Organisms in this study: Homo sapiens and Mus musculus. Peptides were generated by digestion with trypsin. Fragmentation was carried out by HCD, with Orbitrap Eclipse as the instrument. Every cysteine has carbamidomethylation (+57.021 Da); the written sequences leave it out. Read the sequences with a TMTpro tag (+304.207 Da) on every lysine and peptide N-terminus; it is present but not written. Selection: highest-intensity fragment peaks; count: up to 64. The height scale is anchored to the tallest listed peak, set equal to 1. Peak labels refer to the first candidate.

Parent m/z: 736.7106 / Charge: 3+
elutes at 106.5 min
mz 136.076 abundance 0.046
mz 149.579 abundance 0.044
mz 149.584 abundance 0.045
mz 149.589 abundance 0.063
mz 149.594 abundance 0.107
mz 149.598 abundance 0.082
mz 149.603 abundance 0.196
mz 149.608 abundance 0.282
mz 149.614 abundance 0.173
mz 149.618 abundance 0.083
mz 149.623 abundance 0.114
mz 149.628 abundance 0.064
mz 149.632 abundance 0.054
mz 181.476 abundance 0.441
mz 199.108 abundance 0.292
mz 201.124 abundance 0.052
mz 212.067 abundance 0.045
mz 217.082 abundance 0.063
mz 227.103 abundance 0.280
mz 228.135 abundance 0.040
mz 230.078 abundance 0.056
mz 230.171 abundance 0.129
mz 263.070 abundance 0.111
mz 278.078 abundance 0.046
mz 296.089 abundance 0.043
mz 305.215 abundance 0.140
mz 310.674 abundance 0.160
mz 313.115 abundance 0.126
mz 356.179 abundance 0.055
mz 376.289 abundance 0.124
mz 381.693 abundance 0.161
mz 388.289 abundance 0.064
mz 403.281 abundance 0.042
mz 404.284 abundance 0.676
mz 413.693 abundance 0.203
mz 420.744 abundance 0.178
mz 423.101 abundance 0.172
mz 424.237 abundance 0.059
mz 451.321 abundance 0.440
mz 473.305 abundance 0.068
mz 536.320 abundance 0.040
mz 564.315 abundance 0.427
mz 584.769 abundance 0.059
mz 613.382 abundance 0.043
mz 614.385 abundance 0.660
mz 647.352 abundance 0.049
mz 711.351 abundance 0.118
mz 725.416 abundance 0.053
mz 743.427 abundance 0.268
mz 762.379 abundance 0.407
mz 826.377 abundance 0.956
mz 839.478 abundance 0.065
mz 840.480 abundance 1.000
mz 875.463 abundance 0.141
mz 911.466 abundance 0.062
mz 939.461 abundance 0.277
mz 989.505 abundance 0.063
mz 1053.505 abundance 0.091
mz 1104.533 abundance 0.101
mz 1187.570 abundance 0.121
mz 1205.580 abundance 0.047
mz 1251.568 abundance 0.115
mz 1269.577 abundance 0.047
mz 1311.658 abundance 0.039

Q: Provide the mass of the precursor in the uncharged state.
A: 2207.110 Da, obtained as 3 × (m/z − 1.00728).

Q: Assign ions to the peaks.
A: imm Y (136.076) | internal PE-CO (199.108) | internal TV (201.124) | internal DT (217.082) | internal PE (227.103) | internal LN (228.135) | internal ND (230.078) | internal M(ox)D (263.070) | cleaved tag (305.215) | a1 (376.289) | b1 (404.284) | y4²⁺ (420.744) | internal CM(ox)D (423.101) | y1 (451.321) | a2 (536.320) | b2 (564.315) | y2 (614.385) | b3-CH4SO (647.352) | b3 (711.351) | y3-H2O (725.416) | y3 (743.427) | b4-CH4SO (762.379) | b4 (826.377) | y4 (840.480) | b5-CH4SO (875.463) | a5 (911.466) | b5 (939.461) | b6-CH4SO (989.505) | b6 (1053.505) | b7-CH4SO (1104.533) | b8-CH4SO (1205.580) | b8-H2O (1251.568) | b8 (1269.577)

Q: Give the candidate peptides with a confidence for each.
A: VCM(ox)DLNDTVPEYK (99%)

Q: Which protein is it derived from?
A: Guanine deaminase (Gda, Q9R111, Mus musculus), residues 169 to 181 (other genes whose proteins hold it: 1).